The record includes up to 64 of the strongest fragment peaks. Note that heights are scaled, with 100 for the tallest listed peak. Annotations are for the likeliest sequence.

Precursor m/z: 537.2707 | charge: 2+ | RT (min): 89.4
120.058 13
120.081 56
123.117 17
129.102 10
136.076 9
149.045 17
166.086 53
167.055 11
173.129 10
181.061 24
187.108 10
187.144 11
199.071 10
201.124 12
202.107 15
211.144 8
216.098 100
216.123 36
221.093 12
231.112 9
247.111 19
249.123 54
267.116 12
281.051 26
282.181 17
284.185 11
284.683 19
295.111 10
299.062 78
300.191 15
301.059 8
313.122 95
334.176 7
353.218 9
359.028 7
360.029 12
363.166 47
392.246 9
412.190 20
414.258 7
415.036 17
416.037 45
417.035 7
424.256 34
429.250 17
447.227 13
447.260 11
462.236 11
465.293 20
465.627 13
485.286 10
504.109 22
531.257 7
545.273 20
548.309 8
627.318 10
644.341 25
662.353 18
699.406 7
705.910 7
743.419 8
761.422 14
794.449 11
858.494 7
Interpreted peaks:
mz,ion
166.086,y1
313.122,y2
412.190,y3
216.098,b2
363.166,b3
462.236,b4
662.353,b6
761.422,b7
249.123,y2-64
295.111,y2-18
548.309,y5-64
794.449,y7-64
199.071,b2-17
531.257,b5-18
644.341,b6-18
282.181,internal VSL-18
300.191,internal VSL
334.176,internal FVS
447.227,internal SLVM[Oxidation]
447.260,internal FVSL
120.081,immonium F
Top candidate: SQFVSLVM[Oxidation]F (0.99)
Modified residues: oxidation on M8 | Formula: C50H76N10O14S | Calculated monoisotopic mass: 1072.5263 Da | Error: +0.5 ppm | Cleavages seen: 6 of 8 | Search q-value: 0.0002 | Source protein: Glutamine--fructose-6-phosphate aminotransferase [isomerizing] 1 (GFPT1, Q06210) | Residues: 498-506 | Organism: Homo sapiens | Precursor neutral mass: 1072.527 Da | Stretches of unproven order: S1-Q2, S5-L6

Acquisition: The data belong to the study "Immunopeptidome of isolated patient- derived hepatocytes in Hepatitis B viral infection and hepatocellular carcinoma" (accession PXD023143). The material is from Homo sapiens. The study maps HLA class I peptides presented by primary hepatocytes isolated from liver tissue of patients with HBV infection and/or hepatocellular carcinoma, to find HBV-derived and tumour-associated antigen peptides for immunotherapy. Hepatocytes from tumour-free and tumour tissues were isolated without perfusion, HLA-I complexes were immunoprecipitated, and the eluted peptides were identified by LC-MS/MS. Conditions of this sample: extract: HLA-I bound peptides (immunoprecipitation). The peptides under study were measured in the absence of a protease digestion step. MS instrument: Orbitrap Fusion Lumos | fragmentation: HCD.